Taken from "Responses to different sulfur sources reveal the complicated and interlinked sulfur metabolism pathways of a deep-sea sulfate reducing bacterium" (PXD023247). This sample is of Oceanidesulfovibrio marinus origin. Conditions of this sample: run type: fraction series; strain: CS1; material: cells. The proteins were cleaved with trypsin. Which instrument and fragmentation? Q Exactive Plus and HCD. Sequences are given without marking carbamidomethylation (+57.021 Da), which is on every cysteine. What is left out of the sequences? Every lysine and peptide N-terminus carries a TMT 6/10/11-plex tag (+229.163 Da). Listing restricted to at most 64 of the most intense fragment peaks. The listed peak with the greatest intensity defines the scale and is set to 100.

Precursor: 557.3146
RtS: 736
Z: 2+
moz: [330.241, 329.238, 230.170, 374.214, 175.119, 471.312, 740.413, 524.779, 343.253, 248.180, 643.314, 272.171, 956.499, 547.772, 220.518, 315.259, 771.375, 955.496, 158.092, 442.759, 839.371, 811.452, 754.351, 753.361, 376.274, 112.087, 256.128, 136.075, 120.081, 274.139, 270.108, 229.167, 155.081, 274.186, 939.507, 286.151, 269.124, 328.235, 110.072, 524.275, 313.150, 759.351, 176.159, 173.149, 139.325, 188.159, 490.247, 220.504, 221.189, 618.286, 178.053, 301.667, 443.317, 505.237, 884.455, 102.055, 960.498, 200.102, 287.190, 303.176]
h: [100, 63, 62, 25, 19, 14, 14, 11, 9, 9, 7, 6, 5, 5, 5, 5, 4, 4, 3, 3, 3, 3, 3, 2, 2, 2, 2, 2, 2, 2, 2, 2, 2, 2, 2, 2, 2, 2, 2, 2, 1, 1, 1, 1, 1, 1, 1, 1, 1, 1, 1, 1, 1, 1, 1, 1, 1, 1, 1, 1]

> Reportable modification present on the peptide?
No, nothing to report.

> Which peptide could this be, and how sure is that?
IQPGDAQR
Estimated confidence: 99%

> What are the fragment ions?
immonium R-NH3 112.087 | y1-NH3 158.092 | y1 175.119 | tag ion 230.170 | int(PGD) 270.108 | y2-NH3 286.151 | y2 303.176 | a1 315.259 | b1 343.253 | y3 374.214 | a2 443.317 | b2 471.312 | y6 643.314 | b5 740.413 | y7-H2O 753.361 | y7-NH3 754.351 | y7 771.375 | b6 811.452 | b7 939.507

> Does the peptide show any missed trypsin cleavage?
Zero missed sites.

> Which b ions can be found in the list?
b1, b2, b5, b6 and b7.

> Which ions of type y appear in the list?
y1, y2, y3, y6 and y7.

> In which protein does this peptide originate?
Phosphate regulon transcriptional regulatory protein PhoB (DQK91_12495, A0A6P1ZEA4), residues 124 to 131.